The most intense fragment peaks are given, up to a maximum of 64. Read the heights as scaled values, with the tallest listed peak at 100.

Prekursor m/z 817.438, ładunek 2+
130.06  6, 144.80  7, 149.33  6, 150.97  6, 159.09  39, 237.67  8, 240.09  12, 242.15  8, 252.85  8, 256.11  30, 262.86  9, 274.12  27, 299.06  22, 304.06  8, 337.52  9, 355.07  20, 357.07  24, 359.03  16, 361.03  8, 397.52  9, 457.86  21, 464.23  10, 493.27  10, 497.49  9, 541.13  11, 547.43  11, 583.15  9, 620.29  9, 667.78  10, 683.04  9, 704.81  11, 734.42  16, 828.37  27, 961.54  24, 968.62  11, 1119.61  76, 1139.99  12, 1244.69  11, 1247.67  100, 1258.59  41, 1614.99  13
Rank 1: WSIGAGTNLLQGFAAK
Est. probability: 90%
PTMs: none
Elemental formula: C75H116N20O21
Explained intensity: 45%
Bonds covered: 6 of 15
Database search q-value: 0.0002
Precursor neutral mass: 1632.861 Da
Peak labels: {"159.09": "imm(W)", "242.15": "int. LQ", "256.11": "b2-H2O", "274.12": "b2", "493.27": "y5", "734.42": "y7", "961.54": "y9", "1119.61": "y11", "1247.67": "y13"}

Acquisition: The sample was prepared from Arabidopsis thaliana. Recorded for this sample: strain: Col-0; extract: anti-YFP co-immunoprecipitate. The proteins were cleaved with trypsin. These spectra were measured on Q Exactive. Note that fragments of known charge are reported as if singly charged.